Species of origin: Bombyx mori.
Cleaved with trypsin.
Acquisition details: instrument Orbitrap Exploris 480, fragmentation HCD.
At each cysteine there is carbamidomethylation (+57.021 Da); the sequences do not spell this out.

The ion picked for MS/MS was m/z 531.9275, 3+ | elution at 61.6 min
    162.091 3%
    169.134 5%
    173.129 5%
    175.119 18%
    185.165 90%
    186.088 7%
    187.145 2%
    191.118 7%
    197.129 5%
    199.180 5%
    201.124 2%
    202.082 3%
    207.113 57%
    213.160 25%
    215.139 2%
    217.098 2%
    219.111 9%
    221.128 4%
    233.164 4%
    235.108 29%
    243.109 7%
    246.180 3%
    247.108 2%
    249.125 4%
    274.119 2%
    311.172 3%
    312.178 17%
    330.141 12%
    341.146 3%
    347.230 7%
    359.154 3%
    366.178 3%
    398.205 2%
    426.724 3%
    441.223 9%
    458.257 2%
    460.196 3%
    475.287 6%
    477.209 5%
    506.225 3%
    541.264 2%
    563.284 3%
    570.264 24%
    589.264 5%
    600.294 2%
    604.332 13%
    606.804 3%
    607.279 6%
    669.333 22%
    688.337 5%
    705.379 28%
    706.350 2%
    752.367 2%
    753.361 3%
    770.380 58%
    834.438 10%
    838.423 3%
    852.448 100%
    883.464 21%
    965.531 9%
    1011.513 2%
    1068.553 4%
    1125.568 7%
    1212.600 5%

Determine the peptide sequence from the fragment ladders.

The precursor ion at m/z 531.9275 carries charge 3+, so its neutral mass is 1592.761 Da.

The y series is read from the C-terminus and starts from water plus a proton (19.018):
y1 175.119: +156.101 = R
y2 312.178: +137.059 = H
y3 441.223: +129.045 = E
y4 570.264: +129.041 = E
y5 669.333: +99.069 = V
y6 770.380: +101.047 = T
y7 883.464: +113.084 = L/I
y9 1068.553: +185.089 = a gap that fits A + N, or G + Q (order open)
y10 1125.568: +57.015 = G
y11 1212.600: +87.032 = S
From the last y ion to the intact peptide (MH+): 381.17 = a gap that this step does not resolve

Partial sequence: [gap 381.17]SG[gap 185.089]LTVEEHR. L stands for leucine or isoleucine, which have the same mass.

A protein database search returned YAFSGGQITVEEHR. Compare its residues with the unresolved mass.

381.17 Da is YAF, whose residues add up to 381.169.
185.089 Da is GQ, whose residues add up to 185.080.
Calculated mass 1592.758 Da; observed 1592.761 Da.

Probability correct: 99%
What each peak is:
175.119 y1
202.082 int SGG
207.113 a2
217.098 b2-H2O
235.108 b2
243.109 int GGQ
312.178 y2
330.141 int SGGQ
441.223 y3
563.284 y10++
570.264 y4
606.804 y11++
669.333 y5
752.367 y6-H2O
753.361 y6-NH3
770.380 y6
883.464 y7
1068.553 y9
1125.568 y10
1212.600 y11
Another precursor seems to contribute: VIFTEQTVK [z=2] - b2 213.160, y2 246.180, y3 347.230, y4 475.287, y5 604.332, y6 705.379, y7 852.448, y8 965.531